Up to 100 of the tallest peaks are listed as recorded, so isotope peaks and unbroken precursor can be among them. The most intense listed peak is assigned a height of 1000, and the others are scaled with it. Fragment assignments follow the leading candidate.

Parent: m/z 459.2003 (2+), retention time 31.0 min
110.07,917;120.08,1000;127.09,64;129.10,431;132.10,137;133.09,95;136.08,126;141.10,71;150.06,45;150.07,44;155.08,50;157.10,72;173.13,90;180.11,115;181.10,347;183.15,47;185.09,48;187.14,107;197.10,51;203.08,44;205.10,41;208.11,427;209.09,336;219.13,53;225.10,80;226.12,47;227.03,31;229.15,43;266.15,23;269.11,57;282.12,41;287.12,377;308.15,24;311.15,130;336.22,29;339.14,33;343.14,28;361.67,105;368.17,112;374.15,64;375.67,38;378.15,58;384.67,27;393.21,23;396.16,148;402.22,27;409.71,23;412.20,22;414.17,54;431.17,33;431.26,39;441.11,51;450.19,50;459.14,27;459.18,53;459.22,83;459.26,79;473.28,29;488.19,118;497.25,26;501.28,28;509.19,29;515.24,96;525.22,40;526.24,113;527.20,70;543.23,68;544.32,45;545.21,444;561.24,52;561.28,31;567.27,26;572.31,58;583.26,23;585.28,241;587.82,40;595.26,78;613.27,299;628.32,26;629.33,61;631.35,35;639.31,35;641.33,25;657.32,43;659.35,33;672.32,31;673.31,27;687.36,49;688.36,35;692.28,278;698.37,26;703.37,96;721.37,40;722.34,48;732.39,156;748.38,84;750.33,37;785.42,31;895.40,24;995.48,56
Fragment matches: y(1) at 150.06 | y(2) at 287.12 | y(3) at 374.15 | y(4) at 431.17 | y(5) at 488.19 | y(6) at 545.21 | y(7) at 692.28 | b(2) at 226.12 | b(8) 2+ at 384.67 | y(2)-H2O at 269.11 | y(6)-H2O at 527.20 | b(2)-H2O at 208.11 | b(2)-NH3 at 209.09 | b(4)-H2O at 412.20 | b(6)-H2O at 526.24 | b(7)-H2O at 613.27 | b(8)-H2O at 750.33 | b(8)-H2O 2+ at 375.67 | precursor-H2O 2+ at 450.19 | internal SH-CO at 197.10 | internal FG at 205.10 | internal SH at 225.10 | internal GSH at 282.12 | internal GGSH at 339.14 | Imm-H at 110.07 | Imm-F at 120.08
Ranking:
- QPFGGGSHM, probability 0.99
Modified residues: none | Elemental formula: C39H56N12O12S | Calculated monoisotopic mass: 916.3861 Da | Mass error: -0.1 ppm | Intensity explained: 50% | Backbone bonds with an ion: 7 of 8 | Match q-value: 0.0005 | Protein match: Nuclear factor NF-kappa-B p100 subunit (NFKB2, Q00653)

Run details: Taxon: Homo sapiens. Recorded for this sample: material: lung tumor tissue; clinical group: non-small cell lung carcinoma; extract: MHC class I immunoprecipitation (W6/32), eluted peptides. The experiment did not involve protease digestion of the sample. The mass spectrometer used for acquisition was orbitrap.